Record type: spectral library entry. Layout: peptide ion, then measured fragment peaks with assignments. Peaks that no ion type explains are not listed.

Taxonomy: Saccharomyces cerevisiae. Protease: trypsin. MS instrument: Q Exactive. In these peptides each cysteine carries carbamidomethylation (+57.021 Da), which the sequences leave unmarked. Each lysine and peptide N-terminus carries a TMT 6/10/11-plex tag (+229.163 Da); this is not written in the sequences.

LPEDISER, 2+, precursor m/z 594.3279
158.0928(72) <y1-NH3>;175.1193(362) <y1>;227.1033(50) <internal-PE>;230.1708(999) <tag ion>;315.2600(270) <a1>;342.1304(207) <internal-PED>
343.2550(302) <b1>;374.1679(64) <y3-NH3>;391.1944(44) <y3>;455.2148(60) <internal-PEDI>;504.2788(382) <y4>;569.3507(55) <b3>
619.3058(99) <y5>;684.3780(387) <b4>;797.4623(43) <b5>;828.3748(56) <y7-NH3>;845.4014(418) <y7>;884.4936(40) <b6>
Confidence in the match: confident

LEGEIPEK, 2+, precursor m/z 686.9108
230.1709(999) <tag ion>;315.2602(165) <a1>;343.2552(180) <b1>;376.2768(368) <y1>;444.3028(85) <a2>;472.2983(211) <b2>
505.3202(48) <y2>;529.3186(67) <b3>;602.3727(954) <y3>;630.3673(261) <a4>;658.3626(882) <b4>;715.4579(111) <y4>
743.4519(153) <a5>;771.4471(423) <b5>;901.5205(126) <y6>;997.5450(47) <b7>;1030.5657(101) <y7>
Confidence in the match: confident